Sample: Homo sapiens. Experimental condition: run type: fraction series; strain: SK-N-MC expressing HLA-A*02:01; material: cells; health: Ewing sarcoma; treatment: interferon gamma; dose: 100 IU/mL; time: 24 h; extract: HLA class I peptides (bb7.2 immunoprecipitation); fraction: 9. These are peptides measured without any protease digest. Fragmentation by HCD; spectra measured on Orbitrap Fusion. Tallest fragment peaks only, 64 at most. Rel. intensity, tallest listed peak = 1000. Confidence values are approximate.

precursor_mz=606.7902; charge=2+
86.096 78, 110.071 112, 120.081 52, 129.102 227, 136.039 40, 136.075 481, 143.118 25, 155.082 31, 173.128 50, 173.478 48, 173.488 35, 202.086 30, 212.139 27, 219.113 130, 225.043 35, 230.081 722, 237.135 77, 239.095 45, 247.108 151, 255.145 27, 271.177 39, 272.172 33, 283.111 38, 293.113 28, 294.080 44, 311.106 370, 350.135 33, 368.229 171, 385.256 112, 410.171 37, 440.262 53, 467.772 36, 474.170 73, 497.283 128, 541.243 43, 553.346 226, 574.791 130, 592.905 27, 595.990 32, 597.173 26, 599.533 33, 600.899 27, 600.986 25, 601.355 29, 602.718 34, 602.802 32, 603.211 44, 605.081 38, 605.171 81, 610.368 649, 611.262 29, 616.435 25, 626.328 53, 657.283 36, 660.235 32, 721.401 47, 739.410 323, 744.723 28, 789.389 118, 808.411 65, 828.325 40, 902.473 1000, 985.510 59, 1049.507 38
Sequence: YM[Oxidation]YEGPAPRI
Match confidence: 0.99
Could also be: -
Chemical formula: C55H81N13O16S
Monoisotopic mass: 1211.5645 Da
Precursor mass error: +1.1 ppm
Matched intensity: 61%
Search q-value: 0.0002
Protein match: Ectonucleotide pyrophosphatase/phosphodiesterase family member 3 (ENPP3, O14638)
Location: 397-406
Residues the ladder does not order: P6-A7, P8-R9
Peaks accounted for:
imm L/I: 86.096
imm Y: 136.075
GP internal: 155.082
b2-CH4SO: 247.108
y2-NH3: 271.177
a2: 283.111
YE internal: 293.113
b2: 311.106
YEG internal: 350.135
y3-NH3: 368.229
y3: 385.256
b3-CH4SO: 410.171
b3: 474.170
b9 2+: 541.243
y5: 553.346
prec-CH4SO 2+: 574.791
b4: 603.211
y6: 610.368
b5: 660.235
y7-H2O: 721.401
y7: 739.410
b7: 828.325
y8: 902.473
y9-CH4SO: 985.510
y9: 1049.507